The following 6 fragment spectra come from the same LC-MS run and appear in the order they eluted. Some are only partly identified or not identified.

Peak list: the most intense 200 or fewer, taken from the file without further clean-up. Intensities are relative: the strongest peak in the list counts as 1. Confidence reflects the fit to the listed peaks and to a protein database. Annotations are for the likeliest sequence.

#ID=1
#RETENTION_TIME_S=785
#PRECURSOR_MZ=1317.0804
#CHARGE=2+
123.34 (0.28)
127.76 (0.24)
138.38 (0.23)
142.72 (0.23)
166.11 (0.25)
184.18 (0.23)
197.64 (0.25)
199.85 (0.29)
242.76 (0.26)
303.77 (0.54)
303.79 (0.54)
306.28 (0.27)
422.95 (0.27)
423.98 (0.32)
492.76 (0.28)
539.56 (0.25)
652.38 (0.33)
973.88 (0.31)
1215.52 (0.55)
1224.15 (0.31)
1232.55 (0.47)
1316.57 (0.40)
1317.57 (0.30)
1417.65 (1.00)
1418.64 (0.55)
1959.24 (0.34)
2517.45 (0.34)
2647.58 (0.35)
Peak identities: none
Top candidate: no peptide assigned

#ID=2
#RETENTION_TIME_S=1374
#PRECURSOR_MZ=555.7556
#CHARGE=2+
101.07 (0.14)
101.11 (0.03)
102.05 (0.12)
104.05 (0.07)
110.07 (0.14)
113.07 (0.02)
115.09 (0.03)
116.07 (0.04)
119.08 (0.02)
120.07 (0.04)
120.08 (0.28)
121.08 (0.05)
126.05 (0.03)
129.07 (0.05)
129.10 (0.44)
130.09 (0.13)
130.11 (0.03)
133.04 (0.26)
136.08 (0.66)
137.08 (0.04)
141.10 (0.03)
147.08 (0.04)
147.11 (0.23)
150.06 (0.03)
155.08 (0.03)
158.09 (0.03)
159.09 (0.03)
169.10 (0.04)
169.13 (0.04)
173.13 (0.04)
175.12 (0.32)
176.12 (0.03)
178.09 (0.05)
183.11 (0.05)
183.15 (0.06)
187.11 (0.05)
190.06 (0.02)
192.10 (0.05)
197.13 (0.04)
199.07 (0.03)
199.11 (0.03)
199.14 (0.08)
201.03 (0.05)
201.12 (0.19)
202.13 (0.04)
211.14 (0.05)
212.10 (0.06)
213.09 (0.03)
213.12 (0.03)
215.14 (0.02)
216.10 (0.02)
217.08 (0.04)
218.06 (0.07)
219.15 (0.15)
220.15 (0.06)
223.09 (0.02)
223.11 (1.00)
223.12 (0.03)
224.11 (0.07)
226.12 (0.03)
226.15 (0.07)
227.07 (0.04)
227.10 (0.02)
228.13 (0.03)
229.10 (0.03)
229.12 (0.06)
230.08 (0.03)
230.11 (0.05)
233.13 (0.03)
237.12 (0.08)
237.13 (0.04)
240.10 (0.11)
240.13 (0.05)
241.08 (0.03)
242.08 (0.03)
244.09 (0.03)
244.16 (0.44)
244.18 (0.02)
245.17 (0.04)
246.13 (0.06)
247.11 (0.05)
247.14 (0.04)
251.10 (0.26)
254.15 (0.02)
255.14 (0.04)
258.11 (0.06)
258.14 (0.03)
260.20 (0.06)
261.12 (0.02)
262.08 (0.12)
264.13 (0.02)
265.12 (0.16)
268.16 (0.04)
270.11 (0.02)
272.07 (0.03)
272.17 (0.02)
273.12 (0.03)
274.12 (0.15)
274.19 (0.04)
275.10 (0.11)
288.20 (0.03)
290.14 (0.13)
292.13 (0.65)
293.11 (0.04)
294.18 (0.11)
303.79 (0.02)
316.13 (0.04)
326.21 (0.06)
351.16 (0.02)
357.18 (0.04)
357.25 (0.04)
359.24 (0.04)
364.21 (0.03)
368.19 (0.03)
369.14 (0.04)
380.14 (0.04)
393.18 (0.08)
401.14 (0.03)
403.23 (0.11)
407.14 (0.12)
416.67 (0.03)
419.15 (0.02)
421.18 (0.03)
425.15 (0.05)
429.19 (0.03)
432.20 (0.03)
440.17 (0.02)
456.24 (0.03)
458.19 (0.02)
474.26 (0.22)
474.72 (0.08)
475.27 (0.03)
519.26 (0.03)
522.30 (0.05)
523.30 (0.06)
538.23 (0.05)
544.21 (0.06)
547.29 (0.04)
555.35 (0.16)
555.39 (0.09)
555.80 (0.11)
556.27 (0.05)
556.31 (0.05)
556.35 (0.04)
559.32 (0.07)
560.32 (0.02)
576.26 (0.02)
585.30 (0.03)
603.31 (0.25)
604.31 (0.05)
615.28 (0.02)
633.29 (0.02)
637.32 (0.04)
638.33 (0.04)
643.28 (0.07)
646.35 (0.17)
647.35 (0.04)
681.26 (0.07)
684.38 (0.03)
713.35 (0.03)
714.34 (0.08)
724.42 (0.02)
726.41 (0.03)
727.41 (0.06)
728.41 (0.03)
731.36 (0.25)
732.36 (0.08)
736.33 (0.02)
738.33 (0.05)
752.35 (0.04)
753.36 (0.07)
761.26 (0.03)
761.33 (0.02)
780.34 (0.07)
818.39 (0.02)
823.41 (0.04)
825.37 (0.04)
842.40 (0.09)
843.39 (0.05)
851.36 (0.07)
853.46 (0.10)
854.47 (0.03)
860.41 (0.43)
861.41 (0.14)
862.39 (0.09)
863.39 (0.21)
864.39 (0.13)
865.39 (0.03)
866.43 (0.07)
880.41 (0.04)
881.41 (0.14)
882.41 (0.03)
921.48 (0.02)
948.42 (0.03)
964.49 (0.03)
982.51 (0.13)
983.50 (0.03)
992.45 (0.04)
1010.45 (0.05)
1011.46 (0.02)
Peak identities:
  175.12 y1
  290.14 y2
  403.23 y3
  474.26 y4
  603.31 y5
  731.36 y6
  860.41 y7
  251.10 b2
  380.14 b3
  158.09 y1-17
  273.12 y2-17
  585.30 y5-18
  713.35 y6-18
  714.34 y6-17
  357.18 y6-18^2
  842.40 y7-18
  223.11 a2
  458.19 int. EQEA
  101.07 imm. Q
  102.05 imm. E
  136.08 imm. Y
  137.08 imm. Y 13C
  176.12 y1 13C
  224.11 a2 13C
  475.27 y4 13C
  604.31 y5 13C
  732.36 y6 13C
  843.39 y7-18 13C
  861.41 y7 13C
Top candidate: SYEQEALDR (high, 99%)

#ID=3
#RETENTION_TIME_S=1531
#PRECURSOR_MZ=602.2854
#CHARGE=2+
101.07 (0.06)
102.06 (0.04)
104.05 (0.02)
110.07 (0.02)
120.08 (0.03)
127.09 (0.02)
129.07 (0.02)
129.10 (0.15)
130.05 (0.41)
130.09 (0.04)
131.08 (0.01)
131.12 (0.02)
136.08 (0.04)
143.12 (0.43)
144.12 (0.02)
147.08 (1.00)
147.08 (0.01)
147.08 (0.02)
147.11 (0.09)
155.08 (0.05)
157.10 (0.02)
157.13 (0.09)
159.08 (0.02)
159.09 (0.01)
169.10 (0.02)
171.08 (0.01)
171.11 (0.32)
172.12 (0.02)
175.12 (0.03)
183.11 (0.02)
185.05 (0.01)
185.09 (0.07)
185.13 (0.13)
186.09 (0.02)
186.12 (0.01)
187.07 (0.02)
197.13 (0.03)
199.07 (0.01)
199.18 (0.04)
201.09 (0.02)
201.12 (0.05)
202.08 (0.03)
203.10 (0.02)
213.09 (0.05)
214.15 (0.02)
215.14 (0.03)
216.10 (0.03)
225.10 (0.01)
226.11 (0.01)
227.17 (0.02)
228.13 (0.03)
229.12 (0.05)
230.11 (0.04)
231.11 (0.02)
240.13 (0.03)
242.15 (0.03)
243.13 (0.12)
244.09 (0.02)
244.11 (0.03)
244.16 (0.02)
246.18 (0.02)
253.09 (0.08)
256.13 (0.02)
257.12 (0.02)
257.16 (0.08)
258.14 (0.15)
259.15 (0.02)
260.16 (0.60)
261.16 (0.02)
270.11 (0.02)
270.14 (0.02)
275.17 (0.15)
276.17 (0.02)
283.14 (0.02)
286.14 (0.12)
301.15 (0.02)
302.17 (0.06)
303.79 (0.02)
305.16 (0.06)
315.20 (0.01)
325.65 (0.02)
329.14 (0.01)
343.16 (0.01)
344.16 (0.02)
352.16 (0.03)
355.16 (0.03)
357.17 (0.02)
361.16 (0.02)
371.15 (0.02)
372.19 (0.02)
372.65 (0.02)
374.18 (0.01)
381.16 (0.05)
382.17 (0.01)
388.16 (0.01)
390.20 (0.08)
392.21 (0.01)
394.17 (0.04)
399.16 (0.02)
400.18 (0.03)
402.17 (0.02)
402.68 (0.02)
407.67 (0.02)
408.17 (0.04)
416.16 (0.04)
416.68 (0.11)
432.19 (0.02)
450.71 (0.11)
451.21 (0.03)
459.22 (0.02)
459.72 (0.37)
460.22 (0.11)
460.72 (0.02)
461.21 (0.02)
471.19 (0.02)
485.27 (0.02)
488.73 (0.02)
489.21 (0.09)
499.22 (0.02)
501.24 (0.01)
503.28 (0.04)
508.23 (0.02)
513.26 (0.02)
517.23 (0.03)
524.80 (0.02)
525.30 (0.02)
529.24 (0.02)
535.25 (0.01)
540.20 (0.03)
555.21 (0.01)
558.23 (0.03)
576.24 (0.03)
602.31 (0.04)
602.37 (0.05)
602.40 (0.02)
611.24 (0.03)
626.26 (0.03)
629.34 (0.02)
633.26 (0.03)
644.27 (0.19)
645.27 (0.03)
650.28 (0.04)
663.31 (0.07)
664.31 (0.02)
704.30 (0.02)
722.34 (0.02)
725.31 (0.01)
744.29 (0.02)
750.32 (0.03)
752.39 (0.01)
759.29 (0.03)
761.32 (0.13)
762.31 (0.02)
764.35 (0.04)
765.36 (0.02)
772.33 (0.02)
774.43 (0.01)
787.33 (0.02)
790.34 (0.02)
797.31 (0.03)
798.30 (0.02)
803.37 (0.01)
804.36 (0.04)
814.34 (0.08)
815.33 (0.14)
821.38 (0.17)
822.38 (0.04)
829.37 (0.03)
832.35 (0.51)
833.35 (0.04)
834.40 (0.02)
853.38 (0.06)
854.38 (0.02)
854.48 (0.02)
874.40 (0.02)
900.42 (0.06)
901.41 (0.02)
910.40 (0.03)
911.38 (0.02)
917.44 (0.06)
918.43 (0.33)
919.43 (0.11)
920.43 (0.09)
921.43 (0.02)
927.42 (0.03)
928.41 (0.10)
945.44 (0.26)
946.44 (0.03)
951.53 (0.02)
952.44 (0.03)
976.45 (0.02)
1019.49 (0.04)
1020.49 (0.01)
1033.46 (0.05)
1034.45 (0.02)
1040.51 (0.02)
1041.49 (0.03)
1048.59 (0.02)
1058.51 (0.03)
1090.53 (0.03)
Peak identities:
  147.11 y1
  275.17 y2
  390.20 y3
  663.31 y5
  764.35 y6
  821.38 y7
  918.43 y8
  459.72 y8^2
  1033.46 y9
  517.23 y9^2
  171.11 b2
  286.14 b3
  129.10 y1-18
  130.09 y1-17
  257.16 y2-18
  372.19 y3-18
  803.37 y7-18
  804.36 y7-17
  402.68 y7-17^2
  900.42 y8-18
  901.41 y8-17
  450.71 y8-18^2
  508.23 y9-18^2
  911.38 b9-18
  143.12 a2
  258.14 a3
  256.13 int. PGT
  270.11 int. DPG
  343.16 int. VDQ
  371.15 int. DPGT
  432.19 int. GTC(+71.04)V
  529.24 int. PGTC(+71.04)V
  644.27 int. PGTC(+71.04)VD
  101.07 imm. Q
  144.12 a2 13C
  172.12 b2 13C
  259.15 a3 13C
  276.17 y2 13C
  451.21 y8-18^2 13C
  460.22 y8^2 13C
  460.72 y8^2 13C2
  645.27 int. PGTC(+71.04)VD 13C
  664.31 y5 13C
  765.36 y6 13C
  822.38 y7 13C
  919.43 y8 13C
  1034.45 y9 13C
Top candidate: GLDPGTC(+71.04)VDQK (medium, 65%)

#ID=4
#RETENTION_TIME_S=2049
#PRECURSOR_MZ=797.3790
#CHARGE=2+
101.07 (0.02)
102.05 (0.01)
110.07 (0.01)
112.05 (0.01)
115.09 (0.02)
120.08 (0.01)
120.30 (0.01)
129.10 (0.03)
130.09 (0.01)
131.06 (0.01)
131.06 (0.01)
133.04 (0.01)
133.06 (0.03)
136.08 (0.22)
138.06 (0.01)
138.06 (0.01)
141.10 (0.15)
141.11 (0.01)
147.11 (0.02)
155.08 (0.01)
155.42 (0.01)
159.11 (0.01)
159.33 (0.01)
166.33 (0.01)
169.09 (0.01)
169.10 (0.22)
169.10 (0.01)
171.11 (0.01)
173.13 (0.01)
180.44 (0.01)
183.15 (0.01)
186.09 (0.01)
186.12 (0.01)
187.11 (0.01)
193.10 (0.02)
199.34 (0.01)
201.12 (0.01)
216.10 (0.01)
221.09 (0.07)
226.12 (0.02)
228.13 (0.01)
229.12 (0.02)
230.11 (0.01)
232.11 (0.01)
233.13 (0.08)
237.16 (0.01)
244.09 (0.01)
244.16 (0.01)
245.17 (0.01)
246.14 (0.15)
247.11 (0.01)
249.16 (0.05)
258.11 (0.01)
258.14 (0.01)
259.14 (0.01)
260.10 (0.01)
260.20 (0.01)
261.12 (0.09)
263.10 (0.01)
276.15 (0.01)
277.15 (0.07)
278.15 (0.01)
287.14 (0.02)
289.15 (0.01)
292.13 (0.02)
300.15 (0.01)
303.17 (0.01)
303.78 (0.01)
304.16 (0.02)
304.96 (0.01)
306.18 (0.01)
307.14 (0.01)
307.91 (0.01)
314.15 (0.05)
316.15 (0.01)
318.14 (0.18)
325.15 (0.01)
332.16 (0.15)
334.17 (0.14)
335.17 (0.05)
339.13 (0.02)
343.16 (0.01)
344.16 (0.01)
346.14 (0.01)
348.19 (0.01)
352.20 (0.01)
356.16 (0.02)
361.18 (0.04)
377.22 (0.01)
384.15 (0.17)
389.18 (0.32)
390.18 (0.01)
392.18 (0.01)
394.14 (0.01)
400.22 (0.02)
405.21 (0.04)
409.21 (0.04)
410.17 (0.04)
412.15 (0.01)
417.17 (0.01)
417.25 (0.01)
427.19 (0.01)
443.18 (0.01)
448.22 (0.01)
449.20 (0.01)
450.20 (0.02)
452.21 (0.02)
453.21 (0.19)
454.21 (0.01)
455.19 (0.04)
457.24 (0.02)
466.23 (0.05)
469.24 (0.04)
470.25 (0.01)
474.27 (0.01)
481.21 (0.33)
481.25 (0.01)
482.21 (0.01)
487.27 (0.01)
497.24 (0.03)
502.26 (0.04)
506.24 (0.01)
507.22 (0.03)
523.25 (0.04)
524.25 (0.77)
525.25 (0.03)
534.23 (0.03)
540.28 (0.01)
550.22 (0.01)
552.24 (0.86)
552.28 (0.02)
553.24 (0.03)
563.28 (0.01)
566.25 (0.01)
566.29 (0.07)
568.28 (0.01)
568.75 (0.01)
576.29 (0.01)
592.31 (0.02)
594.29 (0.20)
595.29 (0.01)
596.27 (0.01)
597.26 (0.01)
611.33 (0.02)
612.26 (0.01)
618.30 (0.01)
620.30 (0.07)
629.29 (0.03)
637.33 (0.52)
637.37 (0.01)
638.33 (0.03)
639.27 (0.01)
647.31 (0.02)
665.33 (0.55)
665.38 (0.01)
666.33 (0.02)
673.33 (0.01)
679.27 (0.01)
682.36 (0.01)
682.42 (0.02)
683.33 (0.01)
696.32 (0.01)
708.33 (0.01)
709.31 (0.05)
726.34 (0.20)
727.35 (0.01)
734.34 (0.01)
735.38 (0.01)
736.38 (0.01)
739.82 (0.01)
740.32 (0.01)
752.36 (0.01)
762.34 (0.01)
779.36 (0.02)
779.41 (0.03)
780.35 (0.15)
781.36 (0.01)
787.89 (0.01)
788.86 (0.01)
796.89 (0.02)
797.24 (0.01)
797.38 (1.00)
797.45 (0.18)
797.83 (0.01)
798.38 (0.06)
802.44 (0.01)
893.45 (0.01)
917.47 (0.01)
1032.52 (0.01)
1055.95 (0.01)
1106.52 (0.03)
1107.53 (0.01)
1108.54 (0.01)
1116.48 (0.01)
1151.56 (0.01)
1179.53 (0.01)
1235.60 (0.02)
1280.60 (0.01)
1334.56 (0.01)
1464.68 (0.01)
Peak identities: none
Top candidate: not identified

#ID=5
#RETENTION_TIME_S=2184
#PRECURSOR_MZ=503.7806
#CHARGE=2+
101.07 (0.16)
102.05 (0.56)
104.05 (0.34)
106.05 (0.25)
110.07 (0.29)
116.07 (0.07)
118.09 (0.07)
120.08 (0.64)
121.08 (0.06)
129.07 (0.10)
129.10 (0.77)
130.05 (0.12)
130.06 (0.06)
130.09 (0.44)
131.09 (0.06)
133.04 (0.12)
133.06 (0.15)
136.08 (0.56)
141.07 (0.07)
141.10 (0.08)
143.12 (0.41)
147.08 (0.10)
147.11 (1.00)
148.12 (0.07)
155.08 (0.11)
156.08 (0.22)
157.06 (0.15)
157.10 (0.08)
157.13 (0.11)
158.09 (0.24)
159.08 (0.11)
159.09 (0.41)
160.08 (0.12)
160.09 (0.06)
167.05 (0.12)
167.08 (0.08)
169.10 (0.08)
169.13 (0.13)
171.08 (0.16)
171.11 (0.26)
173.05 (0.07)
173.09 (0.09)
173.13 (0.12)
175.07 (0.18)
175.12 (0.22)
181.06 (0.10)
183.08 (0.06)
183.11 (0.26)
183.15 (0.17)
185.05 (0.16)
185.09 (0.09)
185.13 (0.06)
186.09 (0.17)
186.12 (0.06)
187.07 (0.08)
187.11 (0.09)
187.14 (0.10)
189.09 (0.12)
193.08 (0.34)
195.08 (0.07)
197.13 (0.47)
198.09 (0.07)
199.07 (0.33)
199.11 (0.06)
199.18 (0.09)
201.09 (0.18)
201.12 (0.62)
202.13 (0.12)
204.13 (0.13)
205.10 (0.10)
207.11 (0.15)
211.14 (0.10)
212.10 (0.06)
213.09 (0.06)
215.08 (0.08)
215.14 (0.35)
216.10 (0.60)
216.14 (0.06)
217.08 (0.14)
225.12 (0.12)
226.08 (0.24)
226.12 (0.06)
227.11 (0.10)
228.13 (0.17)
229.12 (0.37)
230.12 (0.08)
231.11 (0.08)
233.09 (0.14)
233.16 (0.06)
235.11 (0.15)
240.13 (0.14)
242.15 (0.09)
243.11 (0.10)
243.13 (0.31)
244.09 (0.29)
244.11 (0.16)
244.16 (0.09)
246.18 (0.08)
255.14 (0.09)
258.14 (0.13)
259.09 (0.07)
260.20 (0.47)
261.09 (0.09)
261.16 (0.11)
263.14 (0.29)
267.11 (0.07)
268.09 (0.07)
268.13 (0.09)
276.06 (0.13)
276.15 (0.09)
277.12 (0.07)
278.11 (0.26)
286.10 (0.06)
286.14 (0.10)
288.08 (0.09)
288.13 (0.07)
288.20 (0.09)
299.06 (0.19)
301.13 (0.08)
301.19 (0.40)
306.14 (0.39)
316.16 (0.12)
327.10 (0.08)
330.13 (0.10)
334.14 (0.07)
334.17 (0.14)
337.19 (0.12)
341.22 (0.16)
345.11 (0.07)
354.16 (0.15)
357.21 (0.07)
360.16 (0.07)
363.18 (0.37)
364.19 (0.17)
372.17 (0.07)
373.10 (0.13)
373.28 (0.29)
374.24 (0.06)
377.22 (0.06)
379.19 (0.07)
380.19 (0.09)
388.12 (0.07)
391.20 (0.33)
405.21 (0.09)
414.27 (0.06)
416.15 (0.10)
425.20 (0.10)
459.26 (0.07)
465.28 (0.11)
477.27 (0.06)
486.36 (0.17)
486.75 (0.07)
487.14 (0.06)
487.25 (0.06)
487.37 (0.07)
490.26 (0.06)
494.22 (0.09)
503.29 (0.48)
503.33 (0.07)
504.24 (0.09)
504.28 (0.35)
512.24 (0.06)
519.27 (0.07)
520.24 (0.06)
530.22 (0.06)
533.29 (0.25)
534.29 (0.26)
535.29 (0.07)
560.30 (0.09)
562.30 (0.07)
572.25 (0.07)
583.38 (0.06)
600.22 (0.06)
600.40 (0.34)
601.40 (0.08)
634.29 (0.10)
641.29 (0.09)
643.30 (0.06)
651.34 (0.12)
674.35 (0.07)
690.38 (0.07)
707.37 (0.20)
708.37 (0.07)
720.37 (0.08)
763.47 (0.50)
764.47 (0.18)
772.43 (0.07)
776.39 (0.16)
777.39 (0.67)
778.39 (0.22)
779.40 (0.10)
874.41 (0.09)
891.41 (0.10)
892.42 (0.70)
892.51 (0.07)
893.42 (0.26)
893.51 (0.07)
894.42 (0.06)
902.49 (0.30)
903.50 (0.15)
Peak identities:
  147.11 y1
  260.20 y2
  373.28 y3
  486.36 y4
  600.40 y5
  763.47 y6
  892.51 y7
  244.09 b2
  129.10 y1-18
  130.09 y1-17
  583.38 y5-17
  226.08 b2-18
  216.10 a2
  341.22 int. NII
  391.20 int. YNI
  504.28 int. YNII
  520.24 int. EYNI
  102.05 imm. E
  136.08 imm. Y
  131.09 y1-17 13C
  148.12 y1 13C
  601.40 y5 13C
  764.47 y6 13C
  893.51 y7 13C
Top candidate: NEYNIIIK (high, 99%)

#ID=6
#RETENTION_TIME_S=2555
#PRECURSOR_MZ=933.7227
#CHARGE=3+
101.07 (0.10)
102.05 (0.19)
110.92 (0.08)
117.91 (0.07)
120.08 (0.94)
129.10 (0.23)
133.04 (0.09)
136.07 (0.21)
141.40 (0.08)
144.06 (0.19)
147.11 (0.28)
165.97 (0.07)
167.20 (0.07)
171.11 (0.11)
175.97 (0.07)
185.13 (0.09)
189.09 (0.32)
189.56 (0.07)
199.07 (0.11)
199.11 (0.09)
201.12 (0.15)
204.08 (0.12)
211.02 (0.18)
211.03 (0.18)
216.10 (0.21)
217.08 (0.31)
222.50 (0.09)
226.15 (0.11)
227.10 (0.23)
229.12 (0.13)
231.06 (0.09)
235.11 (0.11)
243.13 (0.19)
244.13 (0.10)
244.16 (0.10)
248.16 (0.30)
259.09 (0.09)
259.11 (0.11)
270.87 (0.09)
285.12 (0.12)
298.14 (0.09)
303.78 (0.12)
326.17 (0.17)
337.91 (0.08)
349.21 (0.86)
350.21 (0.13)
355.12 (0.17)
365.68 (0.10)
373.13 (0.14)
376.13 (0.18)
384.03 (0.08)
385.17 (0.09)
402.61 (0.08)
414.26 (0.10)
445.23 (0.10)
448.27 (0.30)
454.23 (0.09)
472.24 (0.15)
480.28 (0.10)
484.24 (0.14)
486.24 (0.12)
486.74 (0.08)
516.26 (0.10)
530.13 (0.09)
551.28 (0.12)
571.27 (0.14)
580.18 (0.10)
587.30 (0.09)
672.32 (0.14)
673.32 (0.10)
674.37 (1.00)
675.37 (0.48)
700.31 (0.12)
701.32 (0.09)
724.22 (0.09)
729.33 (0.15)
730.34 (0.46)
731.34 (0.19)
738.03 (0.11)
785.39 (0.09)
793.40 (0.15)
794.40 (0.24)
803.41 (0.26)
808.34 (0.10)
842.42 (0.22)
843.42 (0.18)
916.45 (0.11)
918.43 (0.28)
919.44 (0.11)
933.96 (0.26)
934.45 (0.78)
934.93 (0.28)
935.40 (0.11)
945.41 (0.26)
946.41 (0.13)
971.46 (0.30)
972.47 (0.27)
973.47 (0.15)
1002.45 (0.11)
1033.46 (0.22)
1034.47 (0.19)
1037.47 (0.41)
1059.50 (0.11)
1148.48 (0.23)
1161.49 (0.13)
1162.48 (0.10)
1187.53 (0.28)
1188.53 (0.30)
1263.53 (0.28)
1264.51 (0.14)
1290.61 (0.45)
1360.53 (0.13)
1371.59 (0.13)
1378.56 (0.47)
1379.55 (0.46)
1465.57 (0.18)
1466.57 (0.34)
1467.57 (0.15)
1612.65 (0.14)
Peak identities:
  147.11 y1
  248.16 y2
  349.21 y3
  448.27 y4
  674.37 y6
  803.41 y7
  918.43 y8
  1033.46 y9
  1148.48 y10
  1263.53 y11
  1378.56 y12
  1465.57 y13
  1612.65 y14
  217.08 b2
  571.27 b5
  700.31 b6
  945.41 b9
  1187.53 b11
  129.10 y1-18
  785.39 y7-18
  1360.53 y12-18
  199.07 b2-18
  385.17 b7-18^2
  189.09 a2
  672.32 a6
  171.11 int. GL
  199.11 int. TP
  201.12 int. VT
  226.15 int. PK
  227.10 int. EP
  229.12 int. EV
  231.06 int. DD
  235.11 int. FS
  243.13 int. LE
  259.09 int. EE
  326.17 int. PEV
  484.24 int. PKEE
  102.05 imm. E
  120.08 imm. F
  350.21 y3 13C
  673.32 a6 13C
  675.37 y6 13C
  701.32 b6 13C
  919.44 y8 13C
  946.41 b9 13C
  1034.47 y9 13C
  1188.53 b11 13C
  1379.55 y12 13C
Top candidate: DTPKEESTGLEFSDDDDDEPEVTTK (fairly high, 90%)

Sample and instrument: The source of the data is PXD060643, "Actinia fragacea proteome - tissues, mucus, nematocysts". Origin (species): Actinia fragacea. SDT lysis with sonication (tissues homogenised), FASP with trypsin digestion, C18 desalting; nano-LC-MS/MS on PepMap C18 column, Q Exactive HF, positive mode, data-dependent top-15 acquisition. The sample: extract: SDT buffer protein extract, trypsin digest. Protease for the digest: trypsin. Spectra were acquired by HCD fragmentation; the instrument was Q Exactive HF.